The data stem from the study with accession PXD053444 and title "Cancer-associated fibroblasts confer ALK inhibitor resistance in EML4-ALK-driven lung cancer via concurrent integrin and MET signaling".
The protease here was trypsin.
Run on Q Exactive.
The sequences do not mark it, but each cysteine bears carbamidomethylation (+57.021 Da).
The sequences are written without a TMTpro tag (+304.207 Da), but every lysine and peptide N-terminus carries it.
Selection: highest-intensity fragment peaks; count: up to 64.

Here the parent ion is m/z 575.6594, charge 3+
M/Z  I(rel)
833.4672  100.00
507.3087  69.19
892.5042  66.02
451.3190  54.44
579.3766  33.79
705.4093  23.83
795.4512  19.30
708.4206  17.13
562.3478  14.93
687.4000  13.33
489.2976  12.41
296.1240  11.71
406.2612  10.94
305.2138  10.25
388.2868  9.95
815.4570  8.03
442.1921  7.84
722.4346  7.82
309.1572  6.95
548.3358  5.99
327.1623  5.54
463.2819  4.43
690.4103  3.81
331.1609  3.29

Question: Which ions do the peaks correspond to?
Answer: {"cleaved tag": 305.21, "b1": 406.26, "QPSE internal": 442.19, "y1": 451.32, "b2-H2O": 489.30, "b2": 507.31, "y2-NH3": 562.35, "y2": 579.38, "b4-H2O": 687.40, "y3-H2O": 690.41, "b4": 705.41, "y3": 708.42, "y4": 795.45, "b5-H2O": 815.46, "b5": 833.47, "y5": 892.50}

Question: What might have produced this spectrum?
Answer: TTPTQPSEQK
Conf.: very high

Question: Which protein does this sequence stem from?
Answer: SR-related and CTD-associated factor 4 (SCAF4, O95104), residues 236 to 245.

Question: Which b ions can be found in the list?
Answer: b1, b2, b4 and b5.